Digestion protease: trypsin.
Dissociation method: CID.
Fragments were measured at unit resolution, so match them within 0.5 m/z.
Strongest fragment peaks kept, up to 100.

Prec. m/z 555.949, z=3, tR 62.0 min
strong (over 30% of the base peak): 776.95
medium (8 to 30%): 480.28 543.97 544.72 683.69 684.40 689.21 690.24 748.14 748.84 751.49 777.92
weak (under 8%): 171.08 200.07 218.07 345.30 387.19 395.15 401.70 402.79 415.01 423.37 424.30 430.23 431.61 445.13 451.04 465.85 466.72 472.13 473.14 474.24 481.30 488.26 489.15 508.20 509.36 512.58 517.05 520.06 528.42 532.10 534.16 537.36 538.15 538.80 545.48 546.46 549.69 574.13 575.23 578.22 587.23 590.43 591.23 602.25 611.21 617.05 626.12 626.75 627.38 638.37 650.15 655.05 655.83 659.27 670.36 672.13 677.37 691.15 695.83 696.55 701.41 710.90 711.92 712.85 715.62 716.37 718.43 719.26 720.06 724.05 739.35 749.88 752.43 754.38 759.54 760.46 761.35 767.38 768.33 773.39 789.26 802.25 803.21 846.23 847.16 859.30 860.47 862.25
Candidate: IGEDYISDLDQ(+0.98)LRK [fairly high, 95%]
Mods: deamidation on Q11 | Monoisotopic mass: 1664.8257 Da | Cleavages seen: 4 of 13 | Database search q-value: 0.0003
Labelled peaks:
* 171.08 = b2
* 544.72 = y9++
* 683.69 = y11++
* 748.84 = y12++
* 751.49 = b13-H2O++
* 776.95 = y13++